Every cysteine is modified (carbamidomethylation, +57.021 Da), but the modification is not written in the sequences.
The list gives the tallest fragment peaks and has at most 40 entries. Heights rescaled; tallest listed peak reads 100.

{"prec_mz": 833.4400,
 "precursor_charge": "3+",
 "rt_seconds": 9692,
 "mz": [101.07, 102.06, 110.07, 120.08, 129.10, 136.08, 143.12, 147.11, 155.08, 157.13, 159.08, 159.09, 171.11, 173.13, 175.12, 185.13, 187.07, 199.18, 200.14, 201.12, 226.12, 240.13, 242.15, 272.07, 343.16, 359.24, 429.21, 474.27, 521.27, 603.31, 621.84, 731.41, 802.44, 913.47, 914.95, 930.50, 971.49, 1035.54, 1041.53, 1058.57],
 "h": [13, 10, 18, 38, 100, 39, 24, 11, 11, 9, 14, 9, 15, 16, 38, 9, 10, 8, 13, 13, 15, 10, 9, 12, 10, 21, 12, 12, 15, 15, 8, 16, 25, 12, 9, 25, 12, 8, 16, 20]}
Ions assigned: 175.12 y1, 359.24 y3, 474.27 y4, 603.31 y5, 731.41 y6, 802.44 y7, 930.50 y8, 1058.57 y9, 621.84 y11^2, 914.95 y16^2, 971.49 y17^2, 1035.54 y18^2, 187.07 b2, 429.21 b4, 913.47 y8-NH3, 1041.53 y9-NH3, 521.27 y9-NH3^2, 159.08 a2, 157.13 int AL-CO, 185.13 int AL, 200.14 int AK, 242.15 int LQ, 343.16 int LND, 101.07 imm Q, 102.06 imm E
Rank 1: DAKNKLNDLEDALQQAKEDLAR
Match confidence: highly likely
Modified residues: none | Formula: C104H176N32O39 | Precursor error: +8.4 ppm | Explained intensity: 51% | Protein match: Keratin, type II cytoskeletal 1 (KRT1, P04264) | Position in protein: 439-460 | Protein's organism: Homo sapiens | Observed mass: 2497.298 Da

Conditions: Derived from Homo sapiens. Digest: trypsin. Spectra were acquired by HCD fragmentation.